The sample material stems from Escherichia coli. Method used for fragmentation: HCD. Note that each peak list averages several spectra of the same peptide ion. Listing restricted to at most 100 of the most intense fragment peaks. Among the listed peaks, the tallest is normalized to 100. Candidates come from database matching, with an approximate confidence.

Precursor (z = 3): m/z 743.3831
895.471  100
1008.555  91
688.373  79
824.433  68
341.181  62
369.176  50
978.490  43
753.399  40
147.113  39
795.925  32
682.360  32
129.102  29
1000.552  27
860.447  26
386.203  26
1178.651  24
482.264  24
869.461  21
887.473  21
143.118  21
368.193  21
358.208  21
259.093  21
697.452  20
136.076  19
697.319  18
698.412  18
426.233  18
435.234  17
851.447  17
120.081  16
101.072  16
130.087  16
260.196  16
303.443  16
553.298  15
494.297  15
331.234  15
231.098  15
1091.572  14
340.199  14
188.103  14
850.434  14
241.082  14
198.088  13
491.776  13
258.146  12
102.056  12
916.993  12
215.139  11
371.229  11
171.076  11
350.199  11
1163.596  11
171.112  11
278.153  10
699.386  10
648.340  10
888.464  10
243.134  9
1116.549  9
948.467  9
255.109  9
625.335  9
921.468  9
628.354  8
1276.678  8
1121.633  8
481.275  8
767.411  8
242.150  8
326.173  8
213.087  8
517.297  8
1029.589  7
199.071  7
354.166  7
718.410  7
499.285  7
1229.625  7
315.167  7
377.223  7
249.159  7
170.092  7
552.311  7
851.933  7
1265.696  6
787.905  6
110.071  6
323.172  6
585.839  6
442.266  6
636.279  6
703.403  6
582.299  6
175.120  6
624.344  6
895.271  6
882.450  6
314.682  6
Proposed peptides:
  KM[+15.9949]TGGGMRQSGILAAAGMYALK: likely, 80%
  KMTGGGM[+15.9949]RQSGILAAAGMYALK: long shot, 15%
Identified fragments under the best match: Q immonium = 101.072, y1-H2O = 129.102, y1-NH3 = 130.087, Y immonium = 136.076, y1 = 147.113, internal SGI = 258.146, y2 = 260.196, y3 = 331.234, internal SGIL = 371.229, internal QSGI = 386.203, y4 = 494.297, y13-H2O++ = 624.344, y5 = 625.335, y6 = 682.360, y14-H2O++ = 688.373, y7 = 753.399, y8 = 824.433, y17-H2O++ = 860.447, y17++ = 869.461, y9 = 895.471, y10 = 1008.555, y11 = 1121.633, y12 = 1178.651, y13 = 1265.696